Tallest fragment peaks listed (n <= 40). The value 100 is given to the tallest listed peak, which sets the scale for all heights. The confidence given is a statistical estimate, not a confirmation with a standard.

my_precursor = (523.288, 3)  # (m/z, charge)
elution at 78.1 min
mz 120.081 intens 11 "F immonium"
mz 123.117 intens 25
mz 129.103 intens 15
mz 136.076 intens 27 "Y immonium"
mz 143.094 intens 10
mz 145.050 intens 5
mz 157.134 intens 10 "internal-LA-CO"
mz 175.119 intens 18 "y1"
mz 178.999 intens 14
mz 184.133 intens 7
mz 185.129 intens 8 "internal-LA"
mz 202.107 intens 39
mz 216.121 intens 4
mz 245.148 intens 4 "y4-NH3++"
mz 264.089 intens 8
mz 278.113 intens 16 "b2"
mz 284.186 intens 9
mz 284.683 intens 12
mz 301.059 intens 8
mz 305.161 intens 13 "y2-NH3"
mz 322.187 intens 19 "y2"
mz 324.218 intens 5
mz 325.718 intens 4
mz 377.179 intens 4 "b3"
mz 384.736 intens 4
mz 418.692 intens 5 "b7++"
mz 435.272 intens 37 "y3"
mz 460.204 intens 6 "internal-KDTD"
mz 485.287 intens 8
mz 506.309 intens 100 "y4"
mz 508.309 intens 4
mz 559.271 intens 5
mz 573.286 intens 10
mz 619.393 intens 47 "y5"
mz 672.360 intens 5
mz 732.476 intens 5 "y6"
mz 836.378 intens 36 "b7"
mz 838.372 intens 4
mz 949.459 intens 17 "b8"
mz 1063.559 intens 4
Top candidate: YNVKDTDILALFR
Confidence: 0.99
Modifications: none
Monoisotopic mass: 1566.8406 Da
Explained intensity: 65%
Bonds covered: 8 of 12
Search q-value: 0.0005
Measured neutral mass: 1566.842 Da

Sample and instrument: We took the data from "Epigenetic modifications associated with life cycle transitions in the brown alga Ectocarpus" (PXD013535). Sample from Ectocarpus siliculosus. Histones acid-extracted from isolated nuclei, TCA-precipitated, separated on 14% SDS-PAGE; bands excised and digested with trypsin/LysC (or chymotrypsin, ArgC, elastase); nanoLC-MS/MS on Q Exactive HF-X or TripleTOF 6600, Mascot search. Sample conditions: strain: Ec32; material: histones from isolated nuclei; extract: acid-extracted histones, SDS-PAGE gel band, protease digest. Proteins were cut into peptides with trypsin. Instrument and fragmentation method: Q Exactive HF-X, HCD.